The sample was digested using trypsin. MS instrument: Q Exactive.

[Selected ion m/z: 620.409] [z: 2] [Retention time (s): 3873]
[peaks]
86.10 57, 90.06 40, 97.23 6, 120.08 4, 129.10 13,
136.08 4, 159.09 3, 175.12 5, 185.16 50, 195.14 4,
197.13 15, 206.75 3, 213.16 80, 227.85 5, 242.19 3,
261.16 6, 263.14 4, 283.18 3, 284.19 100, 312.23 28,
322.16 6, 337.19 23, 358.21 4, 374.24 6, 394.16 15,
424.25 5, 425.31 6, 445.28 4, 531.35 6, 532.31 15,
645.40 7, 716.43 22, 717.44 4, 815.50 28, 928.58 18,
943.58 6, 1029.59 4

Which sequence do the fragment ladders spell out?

Neutral precursor mass: 1238.803 Da, from m/z 620.409 at charge 2+.

Take water plus a proton (19.018) as the start and read the y series from the C-terminus:
y? 261.16: +242.14 = possibly E + L/I, or K + N
y? 374.24: +113.08 = L/I
y? 445.28: +71.04 = A
y? 532.31: +87.03 = S
y? 645.40: +113.09 = L/I
y? 716.43: +71.03 = A
y? 815.50: +99.07 = V
y? 928.58: +113.08 = L/I
Taking the last y ion from MH+ leaves 311.23 = unidentified residues

Reading from the N-terminal end, the b series starts at a proton (1.007):
b2 213.16: +212.15 = possibly L/I + V
b3 312.23: +99.07 = V
b4 425.31: +113.08 = L/I

That gives {212.15}VLVALSAL{242.14}; these steps do not settle the rest. Any L could be I.

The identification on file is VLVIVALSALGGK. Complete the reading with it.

212.15 = VL (calculated 212.152)
242.14 = GGK (calculated 242.138)
Whole peptide: calculated 1238.796 Da, measured 1238.803.

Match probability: 0.90
Explained peaks: 86.10 immonium L/I | 129.10 y1-H2O | 185.16 a2 | 213.16 b2 | 261.16 y3 | 312.23 b3 | 374.24 y4 | 425.31 b4 | 445.28 y5 | 532.31 y6 | 645.40 y7 | 716.43 y8 | 815.50 y9 | 928.58 y10